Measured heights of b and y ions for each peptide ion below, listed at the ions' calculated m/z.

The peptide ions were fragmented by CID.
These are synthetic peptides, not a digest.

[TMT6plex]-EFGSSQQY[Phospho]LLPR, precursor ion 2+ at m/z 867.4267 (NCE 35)
272.17 43 y2
359.21 82 b1
385.26 29 y3
498.34 18 y4
499.25 4 y7^2
506.28 60 b2
563.30 38 b3
586.28 1 y9^2
650.33 47 b4
688.32 3 y11^2
737.37 33 b5
741.37 22 y5
869.43 1 y6
993.48 33 b7
997.49 2 y7
1084.52 36 y8
1171.55 37 y9
1228.57 79 y10
1236.51 29 b8
1349.60 49 b9
1375.64 79 y11
1462.68 100 b10
1559.73 17 b11

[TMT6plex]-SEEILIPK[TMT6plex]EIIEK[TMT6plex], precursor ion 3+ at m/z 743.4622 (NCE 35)
317.20 3 b1
376.28 27 y1
446.24 9 b2
505.32 12 y2
575.29 27 b3
609.40 3 y6^2
618.40 17 y3
657.92 100 y7^2
684.93 14 b8^2
688.37 31 b4
714.47 38 y8^2
731.49 16 y4
749.45 16 b9^2
771.01 12 y9^2
801.46 55 b5
805.99 18 b10^2
827.55 20 y10^2
860.53 11 y5
862.53 19 b11^2
892.07 13 y11^2
914.54 52 b6
927.06 17 b12^2
956.59 8 y12^2
1011.59 1 b7
1217.79 2 y6
1314.84 23 y7
1427.92 2 y8
1541.01 1 y9

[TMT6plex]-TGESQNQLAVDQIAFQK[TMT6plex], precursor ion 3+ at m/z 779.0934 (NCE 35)
331.22 3 b1
361.72 2 y4^2
376.28 98 y1
418.27 2 y5^2
482.29 3 y6^2
504.33 54 y2
517.28 8 b3
539.81 5 y7^2
589.34 7 y8^2
604.31 8 b4
624.86 13 y9^2
651.40 70 y3
681.40 5 y10^2
722.44 100 y4
732.37 11 b5
745.43 20 y11^2
802.45 8 y12^2
835.52 13 y5
846.42 7 b6
866.48 5 y13^2
910.00 7 y14^2
963.58 7 y6
974.47 11 b7
1003.03 5 y16^2
1078.61 15 y7
1087.56 21 b8
1158.60 18 b9
1177.68 3 y8
1248.71 3 y9
1257.66 26 b10
1372.69 5 b11
1500.75 3 b12

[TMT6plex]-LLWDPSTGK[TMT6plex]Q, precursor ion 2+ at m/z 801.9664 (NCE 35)
343.25 11 b1
456.34 14 b2
561.36 4 y3
642.42 10 b3
662.40 4 y4
728.93 19 b9^2
749.44 2 y5
757.44 98 b4
846.49 100 y6
941.53 1 b6
961.52 11 y7
1042.58 1 b7
1147.59 9 y8
1260.68 7 y9

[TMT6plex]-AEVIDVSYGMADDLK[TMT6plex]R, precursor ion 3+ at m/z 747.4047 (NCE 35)
301.21 9 b1
323.23 51 y3^2
380.75 64 y4^2
430.25 34 b2
473.78 9 y6^2
529.32 30 b3
532.38 4 y2
539.30 6 y7^2
567.81 11 y8^2
642.40 28 b4
645.46 23 y3
692.86 15 y10^2
757.43 100 b5
760.49 19 y4
799.91 6 y12^2
856.50 49 b6
875.51 9 y5
905.98 19 y14^2
943.53 15 b7
946.55 13 y6
970.50 23 y15^2
1033.55 28 b15^2
1077.59 4 y7
1106.59 2 b8
1134.61 11 y8
1163.61 9 b9
1294.66 4 b10
1297.68 4 y9
1365.69 2 b11
1384.71 6 y10
1480.72 17 b12
1483.78 6 y11
1595.75 11 b13
1598.80 4 y12

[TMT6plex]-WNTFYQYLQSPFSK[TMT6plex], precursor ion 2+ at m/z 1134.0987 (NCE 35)
376.28 55 y1
416.25 6 b1
463.31 28 y2
530.29 13 b2
599.84 4 y8^2
610.38 6 y3
631.34 24 b3
663.87 10 y9^2
707.43 100 y4
745.40 6 y10^2
778.41 48 b4
794.46 93 y5
818.93 7 y11^2
869.46 6 y12^2
922.52 35 y6
926.48 14 y13^2
941.47 44 b5
1035.60 72 y7
1069.53 100 b6
1198.67 82 y8
1232.59 54 b7
1326.73 25 y9
1345.68 35 b8
1473.74 63 b9
1489.79 35 y10
1560.77 48 b10
1636.86 14 y11
1737.90 7 y12
1804.89 3 b12
1851.95 14 y13
1891.92 17 b13

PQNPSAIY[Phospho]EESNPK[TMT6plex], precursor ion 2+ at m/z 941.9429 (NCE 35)
340.16 24 b3
376.28 18 y1
437.21 4 b4
473.33 100 y2
524.25 3 b5
587.37 15 y3
588.26 6 y7^2
595.28 11 b6
674.40 24 y4
680.32 8 y9^2
708.37 18 b7
723.84 6 y10^2
772.37 25 y11^2
803.45 20 y5
829.39 13 y12^2
893.42 73 y13^2
932.49 59 y6
951.40 4 b8
1080.44 6 b9
1175.52 66 y7
1209.48 9 b10
1288.60 28 y8
1296.51 6 b11
1359.64 22 y9
1410.56 33 b12
1446.67 10 y10
1507.61 1 b13
1543.72 45 y11
1657.77 7 y12

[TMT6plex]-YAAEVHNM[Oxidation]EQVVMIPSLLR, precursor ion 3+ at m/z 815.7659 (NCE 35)
393.23 3 b1
450.74 10 b6^2
464.27 3 b2
464.79 3 y8^2
488.32 5 y4
507.76 18 b7^2
514.32 3 y9^2
535.31 6 b3
578.35 5 y10^2
581.28 19 b8^2
585.37 65 y5
642.87 8 y11^2
645.80 19 b9^2
664.35 52 b4
698.46 29 y6
709.83 40 b10^2
716.39 5 y12^2
759.37 100 b11^2
763.42 40 b5
773.41 19 y13^2
829.50 37 y7
841.94 16 y14^2
874.42 47 b13^2
891.47 35 y15^2
900.48 26 b6
928.56 61 y8
930.96 26 b14^2
955.99 8 y16^2
979.49 3 b15^2
991.51 5 y17^2
1014.52 8 b7
1023.01 5 b16^2
1027.03 6 y18^2
1027.63 32 y9
1079.55 3 b17^2
1136.09 13 b18^2
1155.69 16 y10
1161.56 2 b8
1284.73 8 y11
1290.60 2 b9
1431.77 3 y12
1545.81 3 y13

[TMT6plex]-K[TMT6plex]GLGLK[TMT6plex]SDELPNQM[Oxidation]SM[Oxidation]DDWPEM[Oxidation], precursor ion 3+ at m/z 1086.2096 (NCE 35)
392.15 22 y3
578.23 14 y4
587.43 6 b1
642.95 4 b6^2
644.45 1 b2
686.47 3 b7^2
693.25 1 y5
743.98 57 b8^2
757.53 3 b3
808.28 38 y6
814.56 1 b4
865.04 71 b10^2
913.57 6 b11^2
927.64 1 b5
955.32 3 y7
970.59 12 b12^2
1034.62 22 b13^2
1042.35 4 y8
1108.14 10 b14^2
1151.66 4 b15^2
1225.17 7 b16^2
1250.55 17 y19^2
1282.69 25 b17^2
1284.90 3 b6
1317.44 1 y10
1340.20 72 b18^2
1433.24 100 b19^2
1486.96 7 b8
1528.54 9 y12
1546.29 3 b21^2
1729.08 6 b10